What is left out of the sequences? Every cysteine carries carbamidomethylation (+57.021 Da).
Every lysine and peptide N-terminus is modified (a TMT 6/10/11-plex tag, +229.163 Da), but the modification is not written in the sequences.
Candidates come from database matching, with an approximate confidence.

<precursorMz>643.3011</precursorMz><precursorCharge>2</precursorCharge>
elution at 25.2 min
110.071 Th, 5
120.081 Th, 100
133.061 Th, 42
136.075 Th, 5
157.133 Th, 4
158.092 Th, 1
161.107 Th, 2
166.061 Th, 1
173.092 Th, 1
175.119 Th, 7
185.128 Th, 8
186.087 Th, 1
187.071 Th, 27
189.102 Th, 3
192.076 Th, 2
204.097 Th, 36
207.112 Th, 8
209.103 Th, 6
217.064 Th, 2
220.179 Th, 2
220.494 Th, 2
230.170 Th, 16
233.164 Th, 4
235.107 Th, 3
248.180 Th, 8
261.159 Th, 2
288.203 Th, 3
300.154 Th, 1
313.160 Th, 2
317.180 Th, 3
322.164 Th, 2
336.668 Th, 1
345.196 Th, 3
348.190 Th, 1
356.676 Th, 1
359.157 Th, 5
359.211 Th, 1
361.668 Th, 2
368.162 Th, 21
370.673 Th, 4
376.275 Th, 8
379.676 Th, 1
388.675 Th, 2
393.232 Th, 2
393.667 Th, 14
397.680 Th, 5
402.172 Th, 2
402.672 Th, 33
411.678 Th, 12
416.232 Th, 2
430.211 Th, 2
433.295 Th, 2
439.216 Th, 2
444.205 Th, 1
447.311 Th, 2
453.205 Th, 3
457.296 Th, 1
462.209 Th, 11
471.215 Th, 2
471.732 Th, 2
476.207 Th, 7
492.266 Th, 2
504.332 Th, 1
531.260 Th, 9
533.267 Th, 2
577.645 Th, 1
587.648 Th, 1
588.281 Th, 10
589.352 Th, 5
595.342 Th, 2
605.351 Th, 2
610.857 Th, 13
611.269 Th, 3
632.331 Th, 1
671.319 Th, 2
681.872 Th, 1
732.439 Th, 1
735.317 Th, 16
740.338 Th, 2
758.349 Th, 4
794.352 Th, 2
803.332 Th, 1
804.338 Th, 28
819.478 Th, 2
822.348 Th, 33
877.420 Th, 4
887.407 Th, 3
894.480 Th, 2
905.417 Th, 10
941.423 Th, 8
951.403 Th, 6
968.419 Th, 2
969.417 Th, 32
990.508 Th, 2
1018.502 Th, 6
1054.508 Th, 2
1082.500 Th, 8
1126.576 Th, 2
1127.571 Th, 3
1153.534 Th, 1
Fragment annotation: y1 = 133.061, y2 = 204.097, y3 = 317.180, b2 = 416.232, b3 = 531.260, b4 = 588.281, b5 = 735.317, b6 = 822.348, b7 = 969.417, b8 = 1082.500, b9 = 1153.534, y2-H2O = 186.087, y2-NH3 = 187.071, y3-NH3 = 300.154, y5-H2O = 533.267, b5-CH4SO = 671.319, b6-CH4SO = 758.349, b6-H2O = 804.338, b7-CH4SO = 905.417, b7-H2O = 951.403, b8-CH4SO = 1018.502, a6 = 794.352, a7 = 941.423, a8 = 1054.508, IA-CO internal = 157.133, IA internal = 185.128, SF-CO internal = 207.112, FI-CO internal = 233.164, SF internal = 235.107, FI internal = 261.159, SFI internal = 348.190, F immonium = 120.081, whole tag = 230.170
Putative IDs:
* GEDGM(+15.99)SFIAN | 0.99
Mods: oxidation on M5; Chemical formula: C51[13C]4H85N12[15N]O20S; Monoisotopic mass: 1284.5859 Da; Error: +1.4 ppm; Cleavages seen: 8 of 9; Observed mass: 1284.588 Da

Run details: The biological material was derived from Oceanidesulfovibrio marinus. Recorded for this sample: run type: fraction series; strain: CS1; material: cells. Proteolysis: trypsin. Fragment spectra were generated by HCD and measured on Q Exactive Plus.